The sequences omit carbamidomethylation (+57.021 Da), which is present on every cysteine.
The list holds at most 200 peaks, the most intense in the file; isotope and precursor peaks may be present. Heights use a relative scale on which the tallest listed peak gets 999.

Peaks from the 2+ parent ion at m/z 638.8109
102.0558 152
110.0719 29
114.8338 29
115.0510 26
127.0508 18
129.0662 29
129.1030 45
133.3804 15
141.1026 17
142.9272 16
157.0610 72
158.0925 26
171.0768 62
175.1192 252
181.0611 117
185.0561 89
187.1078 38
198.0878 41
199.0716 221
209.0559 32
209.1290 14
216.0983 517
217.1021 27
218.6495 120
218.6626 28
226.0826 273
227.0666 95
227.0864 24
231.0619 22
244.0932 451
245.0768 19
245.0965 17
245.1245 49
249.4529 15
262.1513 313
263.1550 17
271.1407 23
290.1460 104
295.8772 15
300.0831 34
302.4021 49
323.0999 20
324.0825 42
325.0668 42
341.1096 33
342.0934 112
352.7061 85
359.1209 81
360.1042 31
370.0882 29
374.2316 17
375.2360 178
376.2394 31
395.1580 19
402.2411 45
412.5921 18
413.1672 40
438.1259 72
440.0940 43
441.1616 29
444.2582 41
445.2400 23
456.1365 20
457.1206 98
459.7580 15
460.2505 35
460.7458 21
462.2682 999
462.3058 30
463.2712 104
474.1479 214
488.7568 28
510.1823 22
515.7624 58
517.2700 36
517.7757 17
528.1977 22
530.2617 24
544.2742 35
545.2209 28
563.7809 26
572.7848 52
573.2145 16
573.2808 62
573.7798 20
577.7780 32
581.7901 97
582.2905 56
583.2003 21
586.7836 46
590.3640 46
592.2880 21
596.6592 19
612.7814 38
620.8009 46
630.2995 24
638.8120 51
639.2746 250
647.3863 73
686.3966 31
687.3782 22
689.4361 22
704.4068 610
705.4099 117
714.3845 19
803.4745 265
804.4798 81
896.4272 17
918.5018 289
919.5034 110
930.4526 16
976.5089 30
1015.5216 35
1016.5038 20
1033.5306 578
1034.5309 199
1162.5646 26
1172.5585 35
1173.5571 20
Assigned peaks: 102.0558 is Imm-E, 158.0925 is y1-NH3, 175.1192 is y1, 216.0983 is a2, 217.1021 is a2 isotope, 226.0826 is b2-H2O, 227.0666 is b2-NH3, 227.0864 is b2-H2O isotope, 231.0619 is internal DD, 244.0932 is b2, 245.0768 is internal ED, 245.0965 is b2 isotope, 245.1245 is y2-NH3, 262.1513 is y2, 263.1550 is y2 isotope, 341.1096 is b3-H2O, 342.0934 is b3-NH3, 352.7061 is y5(2+), 359.1209 is b3, 360.1042 is internal EDD, 375.2360 is y3, 376.2394 is y3 isotope, 402.2411 is y6(2+), 444.2582 is y4-H2O, 445.2400 is y4-NH3, 456.1365 is b4-H2O, 457.1206 is b4-NH3, 459.7580 is y7(2+), 462.2682 is y4, 463.2712 is y4 isotope, 474.1479 is b4, 517.2700 is y8(2+), 517.7757 is y8(2+) isotope, 544.2742 is internal DVK(gg)S, 545.2209 is a5, 572.7848 is y9-H2O(2+), 573.2145 is b5, 573.2808 is y9-NH3(2+), 573.7798 is y9-NH3(2+) isotope, 581.7901 is y9(2+), 582.2905 is y9(2+) isotope, 630.2995 is p-NH3(2+), 638.8120 is p(2+), 686.3966 is y5-H2O, 687.3782 is y5-NH3, 704.4068 is y5, 705.4099 is y5 isotope, 803.4745 is y6, 804.4798 is y6 isotope, 918.5018 is y7, 919.5034 is y7 isotope, 1015.5216 is y8-H2O, 1016.5038 is y8-NH3, 1033.5306 is y8, 1034.5309 is y8 isotope, 1162.5646 is y9
Proposed peptides:
  NEDDVK(gg)SLSR (0.99)
Formula: C50H85N17O22
Theoretical neutral mass: 1275.6055 Da
Explained intensity: 73%
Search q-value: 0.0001
Protein: Induced myeloid leukemia cell differentiation protein Mcl-1 (MCL1, Q07820)
Protein positions: 239-248
Residues whose order the peaks leave open: none

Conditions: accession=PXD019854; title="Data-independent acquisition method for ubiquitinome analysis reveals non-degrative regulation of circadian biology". This sample is of Homo sapiens origin. Digest: trypsin. The spectra come from Q Exactive, and fragmentation was by HCD.